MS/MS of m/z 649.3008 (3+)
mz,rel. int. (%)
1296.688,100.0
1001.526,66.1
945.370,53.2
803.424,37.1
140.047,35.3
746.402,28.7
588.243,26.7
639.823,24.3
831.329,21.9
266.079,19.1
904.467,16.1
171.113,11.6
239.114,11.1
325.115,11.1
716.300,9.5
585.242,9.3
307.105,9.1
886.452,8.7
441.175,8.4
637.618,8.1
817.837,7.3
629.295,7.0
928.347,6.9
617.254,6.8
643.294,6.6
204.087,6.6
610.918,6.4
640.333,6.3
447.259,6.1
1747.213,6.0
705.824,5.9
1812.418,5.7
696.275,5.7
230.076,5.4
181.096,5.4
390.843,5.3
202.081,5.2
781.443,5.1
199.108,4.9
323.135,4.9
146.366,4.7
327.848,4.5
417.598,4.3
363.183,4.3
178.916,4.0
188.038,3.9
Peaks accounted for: 447.259: y4 | 746.402: y7 | 803.424: y8 | 904.467: y9 | 1001.526: y10 | 239.114: b2 | 441.175: b4 | 588.243: b5 | 716.300: b6 | 831.329: b7 | 945.370: b8 | 886.452: y9-H2O | 928.347: b8-NH3 | 643.294: p-H2O+++ | 171.113: internal-PT-CO | 181.096: internal-PT-H2O | 199.108: internal-PT | 202.081: internal-DN-CO | 230.076: internal-DN
Putative peptide: HTSDFQDNPTGPTTGKDK
Confidence: almost certain
Error: -0.4 ppm; Matched intensity: 51%; Bond coverage: 10 of 17; From protein: Sulfatase-modifying factor enzyme-like domain-containing protein (NEMVEDRAFT_v1g177136, A7RFE6); Taxon: Nematostella vectensis

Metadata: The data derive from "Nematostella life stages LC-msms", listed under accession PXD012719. Sample origin: Nematostella vectensis. Proteolytic enzyme: trypsin. Which instrument? Q Exactive. Fragment m/z values are singly charged equivalents where a charge could be assigned, and as recorded otherwise.